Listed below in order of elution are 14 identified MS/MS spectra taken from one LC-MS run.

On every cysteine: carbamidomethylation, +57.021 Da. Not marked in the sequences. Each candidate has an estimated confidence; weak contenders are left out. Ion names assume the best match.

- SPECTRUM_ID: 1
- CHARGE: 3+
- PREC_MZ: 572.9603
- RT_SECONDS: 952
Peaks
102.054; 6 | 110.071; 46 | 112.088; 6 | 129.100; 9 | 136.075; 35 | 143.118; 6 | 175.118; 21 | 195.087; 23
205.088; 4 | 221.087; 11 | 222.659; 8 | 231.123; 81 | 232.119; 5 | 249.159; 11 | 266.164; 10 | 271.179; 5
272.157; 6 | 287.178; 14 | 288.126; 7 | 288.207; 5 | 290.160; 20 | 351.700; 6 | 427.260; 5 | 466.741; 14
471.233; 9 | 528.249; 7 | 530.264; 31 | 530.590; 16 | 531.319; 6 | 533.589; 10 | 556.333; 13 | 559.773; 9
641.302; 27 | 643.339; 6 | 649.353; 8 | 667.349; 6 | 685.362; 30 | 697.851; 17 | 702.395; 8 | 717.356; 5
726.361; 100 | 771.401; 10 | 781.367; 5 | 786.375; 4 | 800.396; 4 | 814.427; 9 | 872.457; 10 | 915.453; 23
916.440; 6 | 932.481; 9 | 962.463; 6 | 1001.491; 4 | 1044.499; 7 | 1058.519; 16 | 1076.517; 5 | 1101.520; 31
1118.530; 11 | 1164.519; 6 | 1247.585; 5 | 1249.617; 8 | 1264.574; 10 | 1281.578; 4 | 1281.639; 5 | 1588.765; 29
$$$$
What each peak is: 102.05 -> immonium E, 110.07 -> immonium H, 112.09 -> immonium R-NH3, 136.08 -> immonium Y, 175.12 -> y1, 195.09 -> HG internal, 222.66 -> y3++, 266.16 -> b2, 271.18 -> y2-NH3, 287.18 -> y4++, 288.21 -> y2, 351.70 -> y5++, 466.74 -> y7++, 471.23 -> HGLY internal, 530.26 -> y13+++, 559.77 -> y9++, 641.30 -> y10++, 685.36 -> y5-NH3, 697.85 -> y11++, 702.40 -> y5, 717.36 -> y12-H2O++, 726.36 -> y12++, 786.38 -> y13-NH3++, 915.45 -> y7-NH3, 932.48 -> y7, 1044.50 -> y8-NH3, 1101.52 -> y9-NH3, 1118.53 -> y9, 1264.57 -> y10-NH3, 1588.77 -> y13
Proposed peptide: KHGLYGETEEERIR
Assignment confidence: firm, 99%

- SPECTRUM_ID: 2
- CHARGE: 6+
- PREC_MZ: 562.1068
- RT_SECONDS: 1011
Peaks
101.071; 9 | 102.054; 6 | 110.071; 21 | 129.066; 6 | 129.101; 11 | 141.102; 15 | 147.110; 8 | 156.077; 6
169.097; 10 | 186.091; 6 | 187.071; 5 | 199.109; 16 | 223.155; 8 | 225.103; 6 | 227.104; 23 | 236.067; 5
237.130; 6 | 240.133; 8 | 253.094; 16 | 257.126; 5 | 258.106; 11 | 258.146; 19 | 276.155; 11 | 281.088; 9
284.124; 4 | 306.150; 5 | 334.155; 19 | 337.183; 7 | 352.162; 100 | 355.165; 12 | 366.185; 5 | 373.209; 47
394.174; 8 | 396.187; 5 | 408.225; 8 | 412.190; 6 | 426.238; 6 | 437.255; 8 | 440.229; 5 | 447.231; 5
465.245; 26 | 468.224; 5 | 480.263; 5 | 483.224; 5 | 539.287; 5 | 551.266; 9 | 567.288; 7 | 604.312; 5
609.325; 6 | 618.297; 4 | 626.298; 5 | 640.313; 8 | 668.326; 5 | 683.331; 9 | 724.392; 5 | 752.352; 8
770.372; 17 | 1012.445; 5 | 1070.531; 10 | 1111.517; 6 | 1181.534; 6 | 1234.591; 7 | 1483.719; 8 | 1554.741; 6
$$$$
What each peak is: 101.07 -> immonium Q, 102.05 -> immonium E, 110.07 -> immonium H, 129.10 -> y1-H2O, 141.10 -> PA-CO internal, 169.10 -> PA internal, 187.07 -> EG internal, 199.11 -> PE-CO internal, 227.10 -> PE internal, 240.13 -> APA internal, 253.09 -> DH internal, 257.13 -> GQA internal, 258.11 -> EQ internal, 258.15 -> y2-H2O, 276.16 -> y2, 284.12 -> PEG internal, 334.16 -> b3-H2O, 352.16 -> b3, 373.21 -> y3, 447.23 -> b4-H2O, 465.25 -> b4, 551.27 -> y15+++, 609.33 -> y5, 640.31 -> y11-H2O++, 683.33 -> PAKEQE internal, 1234.59 -> b11, 1483.72 -> y13, 1554.74 -> y14
Proposed peptide: VDHIPAKEQESPEGQAPAADQETSKDHVPEK
Assignment confidence: good, 90%

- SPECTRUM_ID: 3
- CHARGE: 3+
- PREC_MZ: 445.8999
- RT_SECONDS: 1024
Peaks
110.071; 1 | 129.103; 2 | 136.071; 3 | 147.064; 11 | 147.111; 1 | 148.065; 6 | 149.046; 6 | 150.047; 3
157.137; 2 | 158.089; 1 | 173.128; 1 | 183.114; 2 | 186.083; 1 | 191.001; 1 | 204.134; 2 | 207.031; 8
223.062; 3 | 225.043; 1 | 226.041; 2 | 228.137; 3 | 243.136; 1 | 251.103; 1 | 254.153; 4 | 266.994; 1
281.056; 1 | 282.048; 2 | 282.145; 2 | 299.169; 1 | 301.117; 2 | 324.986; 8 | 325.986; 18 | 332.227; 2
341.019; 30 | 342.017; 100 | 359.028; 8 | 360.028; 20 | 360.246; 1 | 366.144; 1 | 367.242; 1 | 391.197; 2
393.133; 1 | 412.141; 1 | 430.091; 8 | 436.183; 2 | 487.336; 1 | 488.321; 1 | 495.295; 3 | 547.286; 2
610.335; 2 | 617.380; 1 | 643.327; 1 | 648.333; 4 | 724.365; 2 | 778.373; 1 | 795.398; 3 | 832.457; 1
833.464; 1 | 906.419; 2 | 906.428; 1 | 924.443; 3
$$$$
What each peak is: 129.10 -> y1-H2O, 147.11 -> y1, 204.13 -> y2, 228.14 -> b2, 282.15 -> b3-NH3, 299.17 -> b3, 332.23 -> y3, 495.30 -> y4, 724.37 -> y6, 778.37 -> y7-NH3, 795.40 -> y7, 906.43 -> y8-H2O, 924.44 -> y8
Proposed peptide: LNAIEANDYKGK
Assignment confidence: good, 90%

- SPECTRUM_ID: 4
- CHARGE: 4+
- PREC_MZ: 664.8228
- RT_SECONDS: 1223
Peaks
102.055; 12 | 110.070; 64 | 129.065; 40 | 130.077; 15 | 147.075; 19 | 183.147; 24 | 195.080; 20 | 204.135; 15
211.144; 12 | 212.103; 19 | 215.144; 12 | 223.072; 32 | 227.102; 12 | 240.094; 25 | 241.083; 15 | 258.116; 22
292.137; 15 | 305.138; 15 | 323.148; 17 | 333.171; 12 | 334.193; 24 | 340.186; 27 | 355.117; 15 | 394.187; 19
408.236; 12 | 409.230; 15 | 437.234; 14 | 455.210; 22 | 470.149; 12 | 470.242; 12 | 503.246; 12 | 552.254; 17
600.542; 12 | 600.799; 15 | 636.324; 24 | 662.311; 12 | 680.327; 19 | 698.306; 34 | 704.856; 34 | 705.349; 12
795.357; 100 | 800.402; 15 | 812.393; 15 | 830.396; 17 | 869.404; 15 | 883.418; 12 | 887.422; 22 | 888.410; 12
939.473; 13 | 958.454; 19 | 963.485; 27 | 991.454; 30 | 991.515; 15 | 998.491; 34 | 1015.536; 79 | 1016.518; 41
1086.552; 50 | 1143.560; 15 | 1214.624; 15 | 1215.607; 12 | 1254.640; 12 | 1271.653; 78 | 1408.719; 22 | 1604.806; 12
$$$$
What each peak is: 102.06 -> a1, 110.07 -> immonium H, 204.14 -> y2, 240.09 -> b2-H2O, 241.08 -> b2-NH3, 323.15 -> HGQ internal, 333.17 -> y3, 334.19 -> PVH internal, 394.19 -> HGQA internal, 470.24 -> y13+++, 636.32 -> y12++, 680.33 -> PPLEDQ internal, 698.31 -> PLEDQD internal, 704.86 -> y13++, 800.40 -> y22+++, 812.39 -> b15-H2O++, 830.40 -> y7-NH3, 998.49 -> y9-NH3, 1015.54 -> y9, 1086.55 -> y10, 1214.62 -> y11, 1254.64 -> y12-NH3, 1271.65 -> y12, 1408.72 -> y13, 1604.81 -> y15
Proposed peptide: EQPPLEDQDPVHGQAPATRQEEGK
Assignment confidence: good, 90%

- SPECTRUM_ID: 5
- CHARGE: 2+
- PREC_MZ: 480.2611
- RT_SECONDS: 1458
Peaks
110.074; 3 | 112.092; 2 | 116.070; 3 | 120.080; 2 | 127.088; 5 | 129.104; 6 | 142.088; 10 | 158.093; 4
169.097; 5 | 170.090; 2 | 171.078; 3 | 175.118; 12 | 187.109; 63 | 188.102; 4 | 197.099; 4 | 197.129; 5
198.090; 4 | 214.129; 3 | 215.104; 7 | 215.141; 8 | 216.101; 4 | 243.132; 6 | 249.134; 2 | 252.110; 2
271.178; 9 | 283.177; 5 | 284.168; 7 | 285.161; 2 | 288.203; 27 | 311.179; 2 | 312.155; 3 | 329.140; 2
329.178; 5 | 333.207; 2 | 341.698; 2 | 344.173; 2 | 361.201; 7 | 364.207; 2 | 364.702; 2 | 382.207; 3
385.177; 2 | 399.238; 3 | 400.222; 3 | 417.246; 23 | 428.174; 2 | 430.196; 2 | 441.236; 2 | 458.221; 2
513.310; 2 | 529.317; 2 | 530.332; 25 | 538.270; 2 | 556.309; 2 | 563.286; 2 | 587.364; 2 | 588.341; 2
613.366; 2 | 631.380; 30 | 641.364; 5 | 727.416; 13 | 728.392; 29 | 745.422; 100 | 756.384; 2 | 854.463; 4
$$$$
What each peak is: 158.09 -> y1-NH3, 175.12 -> y1, 187.11 -> a2, 197.13 -> TL-H2O internal, 215.10 -> b2, 215.14 -> TL internal, 243.13 -> LE internal, 271.18 -> y2-NH3, 288.20 -> y2, 329.14 -> b3, 364.21 -> y6-H2O++, 364.70 -> y6-NH3++, 399.24 -> y3-H2O, 400.22 -> y3-NH3, 417.25 -> y3, 430.20 -> b4, 513.31 -> y4-NH3, 530.33 -> y4, 613.37 -> y5-H2O, 631.38 -> y5, 727.42 -> y6-H2O, 728.39 -> y6-NH3, 745.42 -> y6
Proposed peptide: DVNTLELR
Assignment confidence: firm, 99%

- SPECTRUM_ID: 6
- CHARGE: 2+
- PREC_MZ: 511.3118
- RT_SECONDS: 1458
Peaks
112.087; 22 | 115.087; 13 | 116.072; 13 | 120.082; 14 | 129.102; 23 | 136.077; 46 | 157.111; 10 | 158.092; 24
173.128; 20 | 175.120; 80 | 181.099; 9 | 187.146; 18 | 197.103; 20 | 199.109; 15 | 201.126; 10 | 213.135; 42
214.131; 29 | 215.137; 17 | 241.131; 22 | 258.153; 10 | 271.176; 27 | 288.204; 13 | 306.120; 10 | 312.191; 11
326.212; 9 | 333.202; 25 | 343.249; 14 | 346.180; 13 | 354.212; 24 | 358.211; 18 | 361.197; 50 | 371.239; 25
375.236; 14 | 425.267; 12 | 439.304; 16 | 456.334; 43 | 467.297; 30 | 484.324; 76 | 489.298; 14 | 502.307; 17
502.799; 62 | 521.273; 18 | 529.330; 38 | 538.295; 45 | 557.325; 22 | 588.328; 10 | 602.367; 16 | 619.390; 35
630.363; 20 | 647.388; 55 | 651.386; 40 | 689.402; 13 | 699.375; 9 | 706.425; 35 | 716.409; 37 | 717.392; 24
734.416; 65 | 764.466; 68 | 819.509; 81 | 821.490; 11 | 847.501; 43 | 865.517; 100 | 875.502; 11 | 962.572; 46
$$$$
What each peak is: 112.09 -> immonium R-NH3, 136.08 -> immonium Y, 158.09 -> y1-NH3, 175.12 -> y1, 271.18 -> y2-NH3, 288.20 -> y2, 343.25 -> a3, 354.21 -> b3-NH3, 358.21 -> y3-NH3, 371.24 -> b3, 375.24 -> y3, 467.30 -> b4-NH3, 484.32 -> b4, 502.31 -> parent-H2O++, 502.80 -> parent-NH3++, 521.27 -> y4-NH3, 538.30 -> y4, 619.39 -> a5, 630.36 -> b5-NH3, 647.39 -> b5, 651.39 -> y5, 706.43 -> a6, 716.41 -> b6-H2O, 717.39 -> b6-NH3, 734.42 -> b6, 819.51 -> a7, 847.50 -> b7, 875.50 -> y7-H2O
Proposed peptide: KKNIYSIR
Assignment confidence: firm, 98%

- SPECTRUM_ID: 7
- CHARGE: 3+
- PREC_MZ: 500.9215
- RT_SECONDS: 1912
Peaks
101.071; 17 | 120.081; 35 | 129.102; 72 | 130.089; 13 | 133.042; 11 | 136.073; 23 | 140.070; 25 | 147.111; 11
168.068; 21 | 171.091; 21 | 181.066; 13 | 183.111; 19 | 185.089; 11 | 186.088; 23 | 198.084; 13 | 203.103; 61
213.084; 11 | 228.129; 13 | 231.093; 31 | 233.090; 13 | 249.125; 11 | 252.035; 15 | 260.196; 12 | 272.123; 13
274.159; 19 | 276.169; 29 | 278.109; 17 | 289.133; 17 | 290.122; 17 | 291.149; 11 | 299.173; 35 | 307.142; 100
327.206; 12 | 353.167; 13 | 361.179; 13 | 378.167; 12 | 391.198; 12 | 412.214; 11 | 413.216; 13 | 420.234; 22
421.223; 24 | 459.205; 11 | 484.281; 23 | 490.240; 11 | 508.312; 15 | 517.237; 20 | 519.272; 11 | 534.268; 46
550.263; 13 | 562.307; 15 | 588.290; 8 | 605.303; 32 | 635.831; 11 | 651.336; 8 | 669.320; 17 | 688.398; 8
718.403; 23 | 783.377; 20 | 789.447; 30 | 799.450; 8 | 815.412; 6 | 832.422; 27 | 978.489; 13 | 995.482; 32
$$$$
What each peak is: 120.08 -> immonium F, 129.10 -> y1-H2O, 130.09 -> y1-NH3, 133.04 -> immonium C(cam), 136.07 -> immonium Y, 147.11 -> y1, 186.09 -> AN internal, 203.10 -> a2, 213.08 -> b2-H2O, 276.17 -> FK internal, 289.13 -> y2-H2O, 290.12 -> y2-NH3, 307.14 -> y2, 378.17 -> b3, 391.20 -> YNL internal, 420.23 -> y3, 517.24 -> y4-NH3, 534.27 -> y4, 562.31 -> y9++, 588.29 -> y5-NH3, 605.30 -> y5, 635.83 -> y10++, 669.32 -> b5, 718.40 -> y6, 783.38 -> b6, 815.41 -> y7-NH3, 832.42 -> y7, 978.49 -> y8-NH3, 995.48 -> y8
Proposed peptide: TEFKYNLANLCK
Assignment confidence: firm, 99%

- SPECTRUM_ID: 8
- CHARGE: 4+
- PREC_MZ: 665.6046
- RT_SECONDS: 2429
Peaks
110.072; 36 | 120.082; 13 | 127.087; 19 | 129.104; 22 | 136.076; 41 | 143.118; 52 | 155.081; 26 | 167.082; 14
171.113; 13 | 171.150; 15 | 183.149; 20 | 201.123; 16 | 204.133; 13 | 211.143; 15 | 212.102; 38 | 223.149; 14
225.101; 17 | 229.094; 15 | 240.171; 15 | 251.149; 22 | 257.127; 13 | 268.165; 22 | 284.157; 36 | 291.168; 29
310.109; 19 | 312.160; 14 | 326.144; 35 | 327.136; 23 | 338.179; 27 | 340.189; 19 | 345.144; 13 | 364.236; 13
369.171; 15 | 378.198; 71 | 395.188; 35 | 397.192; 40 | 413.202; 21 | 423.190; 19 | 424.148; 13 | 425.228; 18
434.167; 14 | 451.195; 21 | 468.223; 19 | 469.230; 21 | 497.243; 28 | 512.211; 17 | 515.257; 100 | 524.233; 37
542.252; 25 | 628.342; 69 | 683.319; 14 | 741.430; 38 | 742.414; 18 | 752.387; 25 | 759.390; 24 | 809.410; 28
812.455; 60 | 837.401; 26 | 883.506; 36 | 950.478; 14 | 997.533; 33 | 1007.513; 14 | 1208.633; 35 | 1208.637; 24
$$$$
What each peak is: 110.07 -> immonium H, 129.10 -> y1-H2O, 143.12 -> a2, 171.11 -> b2, 204.13 -> y2, 268.17 -> LGP internal, 291.17 -> y3, 326.14 -> PNN internal, 340.19 -> PIE internal, 364.24 -> ILH internal, 378.20 -> y4, 468.22 -> PNNAA internal, 469.23 -> PIEE internal, 497.24 -> y5-H2O, 515.26 -> y5, 628.34 -> y6, 741.43 -> y7, 752.39 -> y15-H2O++, 812.46 -> y8, 883.51 -> y9, 997.53 -> y10, 1007.51 -> b10-H2O, 1208.64 -> y12
Proposed peptide: GLGPIEEDTILVVDPNNAAILHSSGK
Assignment confidence: good, 90%

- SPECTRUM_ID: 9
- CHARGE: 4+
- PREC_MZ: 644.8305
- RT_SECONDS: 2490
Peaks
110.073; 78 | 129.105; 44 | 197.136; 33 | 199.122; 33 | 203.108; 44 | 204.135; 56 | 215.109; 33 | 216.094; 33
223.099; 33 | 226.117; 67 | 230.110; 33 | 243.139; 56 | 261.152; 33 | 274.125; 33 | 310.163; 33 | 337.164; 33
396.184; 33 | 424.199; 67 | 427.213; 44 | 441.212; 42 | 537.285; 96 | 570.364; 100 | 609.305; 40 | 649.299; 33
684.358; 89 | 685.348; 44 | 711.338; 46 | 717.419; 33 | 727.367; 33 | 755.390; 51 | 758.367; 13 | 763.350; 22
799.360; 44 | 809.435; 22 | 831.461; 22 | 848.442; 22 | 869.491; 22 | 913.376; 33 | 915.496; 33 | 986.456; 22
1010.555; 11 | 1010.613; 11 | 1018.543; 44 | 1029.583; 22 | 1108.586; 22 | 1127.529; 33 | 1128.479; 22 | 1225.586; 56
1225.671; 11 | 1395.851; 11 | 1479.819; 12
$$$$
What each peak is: 110.07 -> immonium H, 129.11 -> y1-H2O, 204.14 -> y2, 216.09 -> b3, 337.16 -> GAAH internal, 424.20 -> b5, 537.29 -> b6, 684.36 -> b7, 711.34 -> y6, 755.39 -> b8, 913.38 -> y8, 1127.53 -> y10
Proposed peptide: SGAAHLFALLENKPTIDSYSQEGK
Assignment confidence: good, 90%

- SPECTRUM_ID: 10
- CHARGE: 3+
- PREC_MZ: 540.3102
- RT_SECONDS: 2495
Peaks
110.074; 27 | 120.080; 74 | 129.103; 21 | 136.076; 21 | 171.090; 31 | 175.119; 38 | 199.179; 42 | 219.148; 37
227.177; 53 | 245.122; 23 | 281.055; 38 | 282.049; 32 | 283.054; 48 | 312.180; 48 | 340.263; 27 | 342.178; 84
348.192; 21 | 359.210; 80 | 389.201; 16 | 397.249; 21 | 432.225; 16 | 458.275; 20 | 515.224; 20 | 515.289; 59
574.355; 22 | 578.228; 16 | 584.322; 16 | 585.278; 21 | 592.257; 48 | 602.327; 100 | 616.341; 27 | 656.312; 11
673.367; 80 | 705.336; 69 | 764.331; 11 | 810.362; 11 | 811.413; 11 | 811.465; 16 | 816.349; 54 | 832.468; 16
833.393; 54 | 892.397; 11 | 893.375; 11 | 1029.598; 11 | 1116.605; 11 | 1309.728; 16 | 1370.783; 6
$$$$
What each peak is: 136.08 -> immonium Y, 175.12 -> y1, 199.18 -> a2, 227.18 -> b2, 245.12 -> y2-NH3, 340.26 -> b3, 342.18 -> y3-NH3, 348.19 -> IYA internal, 359.21 -> y3, 458.28 -> y4, 515.29 -> y5, 574.36 -> b5, 584.32 -> y6-H2O, 602.33 -> y6, 673.37 -> y7, 1116.61 -> y12
Proposed peptide: LLIYAASTLASGVPSR
Assignment confidence: firm, 99%

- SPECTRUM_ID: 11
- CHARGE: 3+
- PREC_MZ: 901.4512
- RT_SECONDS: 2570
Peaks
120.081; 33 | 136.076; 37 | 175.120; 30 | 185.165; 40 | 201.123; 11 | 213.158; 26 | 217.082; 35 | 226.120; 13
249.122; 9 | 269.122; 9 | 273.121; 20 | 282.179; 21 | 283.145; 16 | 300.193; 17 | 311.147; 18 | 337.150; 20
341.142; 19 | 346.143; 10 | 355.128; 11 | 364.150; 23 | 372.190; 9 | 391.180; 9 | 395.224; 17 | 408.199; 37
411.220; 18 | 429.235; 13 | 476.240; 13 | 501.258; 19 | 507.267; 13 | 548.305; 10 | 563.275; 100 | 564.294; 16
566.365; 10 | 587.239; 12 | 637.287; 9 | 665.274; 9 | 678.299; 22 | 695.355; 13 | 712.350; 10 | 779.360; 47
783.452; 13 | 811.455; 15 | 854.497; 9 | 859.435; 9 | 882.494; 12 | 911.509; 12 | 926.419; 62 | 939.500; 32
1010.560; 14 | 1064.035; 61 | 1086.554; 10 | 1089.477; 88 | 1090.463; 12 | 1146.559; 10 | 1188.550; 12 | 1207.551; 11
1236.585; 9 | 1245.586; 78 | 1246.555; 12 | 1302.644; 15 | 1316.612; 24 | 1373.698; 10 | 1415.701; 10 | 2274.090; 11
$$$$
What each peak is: 120.08 -> immonium F, 136.08 -> immonium Y, 175.12 -> y1, 185.17 -> a2, 201.12 -> LS internal, 213.16 -> b2, 217.08 -> SE internal, 249.12 -> FT internal, 269.12 -> PGN internal, 273.12 -> y2-NH3, 282.18 -> b3-H2O, 300.19 -> b3, 364.15 -> SEF internal, 372.19 -> y3-NH3, 411.22 -> b4-H2O, 429.24 -> b4, 476.24 -> y4, 563.28 -> y5, 678.30 -> y6, 779.36 -> y7, 926.42 -> y8, 1064.04 -> y20++, 1089.48 -> y9, 1188.55 -> y10, 1236.59 -> y23-H2O++, 1245.59 -> y11, 1316.61 -> y12, 1415.70 -> y13, 2274.09 -> y21
Proposed peptide: VLSEFPGNRVTSVAGVYFTDSSVDR
Assignment confidence: firm, 99%

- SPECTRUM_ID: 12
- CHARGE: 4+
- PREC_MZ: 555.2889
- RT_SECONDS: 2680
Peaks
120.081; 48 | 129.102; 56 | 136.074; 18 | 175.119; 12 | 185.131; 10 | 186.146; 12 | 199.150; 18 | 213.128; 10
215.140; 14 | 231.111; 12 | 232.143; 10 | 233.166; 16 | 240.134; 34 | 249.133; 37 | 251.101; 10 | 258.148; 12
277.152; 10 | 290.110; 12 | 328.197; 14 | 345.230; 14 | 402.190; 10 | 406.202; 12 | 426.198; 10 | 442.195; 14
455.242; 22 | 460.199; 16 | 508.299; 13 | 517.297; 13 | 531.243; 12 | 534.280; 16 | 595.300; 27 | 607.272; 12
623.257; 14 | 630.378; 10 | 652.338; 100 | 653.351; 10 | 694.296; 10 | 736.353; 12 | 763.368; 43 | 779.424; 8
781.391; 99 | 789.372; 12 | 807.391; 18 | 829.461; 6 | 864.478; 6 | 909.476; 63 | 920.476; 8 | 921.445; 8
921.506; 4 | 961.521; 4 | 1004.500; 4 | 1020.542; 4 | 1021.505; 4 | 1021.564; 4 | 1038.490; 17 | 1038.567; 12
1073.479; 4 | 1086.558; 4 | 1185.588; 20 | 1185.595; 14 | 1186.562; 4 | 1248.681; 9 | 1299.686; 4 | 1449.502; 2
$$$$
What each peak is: 120.08 -> immonium F, 136.07 -> immonium Y, 175.12 -> y1, 232.14 -> y2, 251.10 -> SY internal, 277.15 -> YL internal, 328.20 -> y3-NH3, 345.23 -> y3, 442.20 -> b4-H2O, 455.24 -> y8++, 460.20 -> b4, 623.26 -> b5, 652.34 -> y6, 736.35 -> b6, 763.37 -> y7-H2O, 781.39 -> y7, 789.37 -> b7-H2O, 807.39 -> b7, 909.48 -> y8, 920.48 -> b8, 1021.51 -> y9-NH3, 1185.59 -> y10
Proposed peptide: SDKEYLALIFEKEGSYLGR
Assignment confidence: firm, 99%

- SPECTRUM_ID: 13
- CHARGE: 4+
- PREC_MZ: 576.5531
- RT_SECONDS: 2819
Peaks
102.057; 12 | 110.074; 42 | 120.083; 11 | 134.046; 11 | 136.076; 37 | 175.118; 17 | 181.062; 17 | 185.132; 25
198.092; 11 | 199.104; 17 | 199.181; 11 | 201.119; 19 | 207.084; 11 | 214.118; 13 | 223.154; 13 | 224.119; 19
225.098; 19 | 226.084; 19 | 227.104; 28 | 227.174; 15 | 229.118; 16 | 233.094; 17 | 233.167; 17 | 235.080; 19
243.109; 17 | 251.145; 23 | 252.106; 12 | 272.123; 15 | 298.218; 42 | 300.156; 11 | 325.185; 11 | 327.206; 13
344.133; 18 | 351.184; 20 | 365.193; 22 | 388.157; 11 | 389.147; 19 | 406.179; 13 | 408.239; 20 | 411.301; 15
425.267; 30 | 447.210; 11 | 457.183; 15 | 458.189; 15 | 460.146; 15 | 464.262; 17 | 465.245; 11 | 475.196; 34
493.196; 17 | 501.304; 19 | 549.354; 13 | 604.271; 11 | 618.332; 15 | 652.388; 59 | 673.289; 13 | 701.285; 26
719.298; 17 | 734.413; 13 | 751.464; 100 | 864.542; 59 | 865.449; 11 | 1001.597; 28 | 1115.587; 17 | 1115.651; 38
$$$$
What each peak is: 110.07 -> immonium H, 136.08 -> immonium Y, 175.12 -> y1, 214.12 -> VN internal, 225.10 -> b2-H2O, 226.08 -> b2-NH3, 227.10 -> PE internal, 229.12 -> EV internal, 243.11 -> b2, 272.12 -> EAA internal, 300.16 -> VEA internal, 365.19 -> NHL internal, 388.16 -> b3-H2O, 389.15 -> b3-NH3, 406.18 -> b3, 408.24 -> y3-NH3, 425.27 -> y3, 464.26 -> VNHL internal, 475.20 -> b4-H2O, 493.20 -> b4, 501.30 -> y8++, 652.39 -> y5, 701.29 -> b6-H2O, 719.30 -> b6, 734.41 -> y13-H2O++, 751.46 -> y6, 864.54 -> y7, 1001.60 -> y8, 1115.65 -> y9
Proposed peptide: QNYSPEVEAAVNHLVNLHLR
Assignment confidence: firm, 99%

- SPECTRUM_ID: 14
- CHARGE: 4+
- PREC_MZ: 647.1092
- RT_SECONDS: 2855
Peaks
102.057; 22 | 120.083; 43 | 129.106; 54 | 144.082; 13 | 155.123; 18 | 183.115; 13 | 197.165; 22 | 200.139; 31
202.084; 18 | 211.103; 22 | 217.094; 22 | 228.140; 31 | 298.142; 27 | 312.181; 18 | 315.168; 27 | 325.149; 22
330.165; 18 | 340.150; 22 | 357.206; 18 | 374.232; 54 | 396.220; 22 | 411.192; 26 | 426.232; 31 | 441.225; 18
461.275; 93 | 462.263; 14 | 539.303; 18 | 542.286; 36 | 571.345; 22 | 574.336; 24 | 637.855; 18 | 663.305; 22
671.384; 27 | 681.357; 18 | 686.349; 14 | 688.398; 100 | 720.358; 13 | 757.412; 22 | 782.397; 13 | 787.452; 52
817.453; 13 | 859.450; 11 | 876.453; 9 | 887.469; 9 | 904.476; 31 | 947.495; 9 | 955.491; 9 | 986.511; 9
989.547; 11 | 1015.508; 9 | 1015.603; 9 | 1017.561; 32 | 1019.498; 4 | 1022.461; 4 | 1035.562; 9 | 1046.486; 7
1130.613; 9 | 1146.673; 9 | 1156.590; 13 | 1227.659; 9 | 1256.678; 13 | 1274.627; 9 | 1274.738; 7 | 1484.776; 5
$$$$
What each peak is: 120.08 -> immonium F, 298.14 -> EPA internal, 315.17 -> NLS internal, 330.17 -> ISE internal, 426.23 -> KEPA internal, 461.28 -> y4, 571.35 -> b5, 637.86 -> b11++, 688.40 -> y6, 757.41 -> b7, 904.48 -> b8, 1017.56 -> b9, 1256.68 -> b11-H2O
Proposed peptide: KISELDAFLKEPALNEVNLSNLK
Assignment confidence: good, 90%

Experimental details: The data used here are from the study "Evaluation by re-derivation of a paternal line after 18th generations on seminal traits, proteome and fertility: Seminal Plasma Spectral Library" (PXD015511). This one is from Oryctolagus cuniculus. Experimental condition: strain: paternal line R; material: seminal plasma; extract: 1D SDS-PAGE gel slices, in-gel trypsin digest. The proteins underwent trypsin digestion. Spectra from TripleTOF 5600.